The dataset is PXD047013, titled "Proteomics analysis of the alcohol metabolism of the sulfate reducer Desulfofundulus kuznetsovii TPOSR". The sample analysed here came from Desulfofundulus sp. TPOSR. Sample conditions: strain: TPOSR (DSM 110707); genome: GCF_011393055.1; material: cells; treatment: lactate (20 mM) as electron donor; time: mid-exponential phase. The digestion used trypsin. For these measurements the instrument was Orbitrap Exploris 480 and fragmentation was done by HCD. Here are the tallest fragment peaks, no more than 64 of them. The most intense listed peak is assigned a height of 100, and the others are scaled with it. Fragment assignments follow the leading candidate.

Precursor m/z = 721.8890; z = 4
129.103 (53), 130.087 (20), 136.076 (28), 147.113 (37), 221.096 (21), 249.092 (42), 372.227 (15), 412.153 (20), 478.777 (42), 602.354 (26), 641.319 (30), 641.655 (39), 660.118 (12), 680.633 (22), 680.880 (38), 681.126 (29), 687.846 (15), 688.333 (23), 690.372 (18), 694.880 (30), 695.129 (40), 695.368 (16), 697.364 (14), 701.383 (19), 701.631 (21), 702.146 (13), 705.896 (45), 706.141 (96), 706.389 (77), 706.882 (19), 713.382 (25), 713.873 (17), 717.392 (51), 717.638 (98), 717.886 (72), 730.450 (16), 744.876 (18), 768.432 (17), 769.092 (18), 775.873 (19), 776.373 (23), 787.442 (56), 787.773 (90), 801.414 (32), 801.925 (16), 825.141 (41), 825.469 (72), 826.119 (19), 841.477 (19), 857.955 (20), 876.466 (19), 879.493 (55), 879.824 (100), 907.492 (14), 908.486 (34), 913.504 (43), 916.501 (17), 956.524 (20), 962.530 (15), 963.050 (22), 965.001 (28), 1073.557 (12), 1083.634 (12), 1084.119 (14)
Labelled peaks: y(1) +K at 147.11; y(6) at 602.35; y(7) +K at 730.45; y(9)^2 +PE at 478.78; y(15)^2 at 841.48; y(17)^2 +EI at 962.53; y(21)^3 at 768.43; y(22)^3 +G at 787.44; y(23)^3 +I at 825.14; y(24)^3 +Y at 879.49; b(2) +M(+15.99)T at 249.09; b(3) +Y at 412.15; b(17)^2 at 965.00; y(1)-H2O at 129.10; y(1)-NH3 at 130.09; a(2) at 221.10; prec-H2O^4 at 717.39; prec-NH3^4 at 717.64; Y immonium at 136.08; prec-NH3^4 isotope at 717.89; y(22)^3 isotope at 787.77; y(23)^3 isotope at 825.47; y(24)^3 isotope at 879.82
Proposed peptide: M(+15.99)TYIGHGGKEIVERVLEPEKAAEAIK, probable, 90%
Formula: C127H210N34O40S | Precursor mass error: +3.6 ppm | Explained intensity: 49% | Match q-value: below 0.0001 | Protein match: sulfate adenylyltransferase (SAMN02745219_03055, A0A1M6L4S9) | Observed mass: 2883.527 Da | Residues whose order the peaks leave open: M1-T2, H6-K9, E10-I11, V12-E17, P18-E19, A21-I25